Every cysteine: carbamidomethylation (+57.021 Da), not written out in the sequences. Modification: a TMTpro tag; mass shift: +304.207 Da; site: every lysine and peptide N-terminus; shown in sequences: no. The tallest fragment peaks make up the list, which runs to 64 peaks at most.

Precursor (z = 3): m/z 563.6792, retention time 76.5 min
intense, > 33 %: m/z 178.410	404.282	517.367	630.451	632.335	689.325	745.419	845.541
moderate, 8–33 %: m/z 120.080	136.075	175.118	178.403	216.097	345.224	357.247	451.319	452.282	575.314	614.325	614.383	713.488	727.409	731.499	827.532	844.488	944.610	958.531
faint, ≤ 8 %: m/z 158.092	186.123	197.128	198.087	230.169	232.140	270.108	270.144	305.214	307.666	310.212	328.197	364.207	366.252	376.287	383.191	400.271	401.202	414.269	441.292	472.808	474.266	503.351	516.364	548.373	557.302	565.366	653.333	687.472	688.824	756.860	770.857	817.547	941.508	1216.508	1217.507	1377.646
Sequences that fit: {"VILTNVLGTELGR": "99%"}
Calculated mass: 1688.0157 Da
Error: +0.0 ppm
Matched intensity: 67%
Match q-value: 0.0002
Order taken from the database: none
Identified fragments:
m/z 158.092: y(1)-NH3
m/z 175.118: y(1)
m/z 198.087: int TN-H2O
m/z 216.097: int TN
m/z 232.140: y(2)
m/z 305.214: whole tag
m/z 307.666: y(6)-H2O++
m/z 328.197: y(3)-NH3
m/z 345.224: y(3)
m/z 364.207: y(7)-H2O++
m/z 376.287: a(1)
m/z 401.202: int LGTE
m/z 404.282: b(1)
m/z 474.266: y(4)
m/z 517.367: b(2)
m/z 557.302: y(5)-H2O
m/z 575.314: y(5)
m/z 614.325: y(6)-H2O
m/z 630.451: b(3)
m/z 632.335: y(6)
m/z 713.488: b(4)-H2O
m/z 727.409: y(7)-H2O
m/z 731.499: b(4)
m/z 745.419: y(7)
m/z 817.547: a(5)
m/z 827.532: b(5)-H2O
m/z 844.488: y(8)
m/z 845.541: b(5)
m/z 941.508: y(9)-NH3
m/z 944.610: b(6)
m/z 958.531: y(9)

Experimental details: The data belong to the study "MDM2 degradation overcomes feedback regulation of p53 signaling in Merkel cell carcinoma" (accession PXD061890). The sample was taken from Homo sapiens. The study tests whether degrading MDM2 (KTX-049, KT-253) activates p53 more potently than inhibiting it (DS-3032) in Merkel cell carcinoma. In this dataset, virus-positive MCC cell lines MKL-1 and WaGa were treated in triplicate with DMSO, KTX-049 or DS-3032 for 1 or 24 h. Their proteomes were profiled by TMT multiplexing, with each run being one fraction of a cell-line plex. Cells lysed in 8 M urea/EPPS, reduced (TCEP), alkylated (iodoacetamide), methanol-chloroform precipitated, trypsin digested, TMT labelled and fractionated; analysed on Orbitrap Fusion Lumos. Cleaved with trypsin. The mass spectrometer used was Orbitrap Fusion Lumos, with HCD as the fragmentation method.